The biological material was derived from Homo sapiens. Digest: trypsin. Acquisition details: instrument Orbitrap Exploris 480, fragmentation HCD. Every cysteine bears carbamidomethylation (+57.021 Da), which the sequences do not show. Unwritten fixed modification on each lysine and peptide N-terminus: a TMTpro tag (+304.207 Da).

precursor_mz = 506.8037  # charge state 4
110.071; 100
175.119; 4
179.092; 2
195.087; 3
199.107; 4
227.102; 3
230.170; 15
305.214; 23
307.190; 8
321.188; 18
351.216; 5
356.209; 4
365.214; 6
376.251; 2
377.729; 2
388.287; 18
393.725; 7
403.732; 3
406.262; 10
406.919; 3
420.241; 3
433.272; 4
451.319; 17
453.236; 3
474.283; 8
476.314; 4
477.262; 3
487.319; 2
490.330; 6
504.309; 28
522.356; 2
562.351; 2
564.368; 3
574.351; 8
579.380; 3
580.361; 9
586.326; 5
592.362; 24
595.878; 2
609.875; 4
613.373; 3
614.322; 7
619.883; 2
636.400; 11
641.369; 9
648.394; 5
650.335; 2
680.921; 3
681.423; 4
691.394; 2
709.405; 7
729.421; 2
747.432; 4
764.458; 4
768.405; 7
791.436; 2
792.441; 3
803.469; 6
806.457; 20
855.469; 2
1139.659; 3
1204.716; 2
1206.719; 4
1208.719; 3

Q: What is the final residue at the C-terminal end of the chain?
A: Lysine [K].

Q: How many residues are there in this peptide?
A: 10 residues.

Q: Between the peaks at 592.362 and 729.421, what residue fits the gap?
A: Observed 137.059, residue mass 137.059, matched to histidine (H).

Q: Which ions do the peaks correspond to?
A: 110.07 is imm H, 195.09 is internal-HG, 199.11 is internal-PE-CO, 227.10 is internal-PE, 305.21 is intact tag, 356.21 is b4-H2O++, 365.21 is b4++, 393.73 is b5++, 403.73 is y4++, 406.26 is b1, 406.92 is b6+++, 451.32 is y1, 487.32 is b2-H2O, 490.33 is internal-GK, 562.35 is y2-H2O, 564.37 is a3, 574.35 is b3-H2O, 580.36 is y2, 592.36 is b3, 609.88 is b6++, 619.88 is y5++, 648.39 is y6++, 691.39 is y3-H2O, 709.41 is y3, 729.42 is b4, 806.46 is y4

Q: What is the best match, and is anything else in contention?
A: TVSHGKPEEK, 0.99

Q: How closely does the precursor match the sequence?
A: Calc. m/z 506.8044, error -1.3 ppm.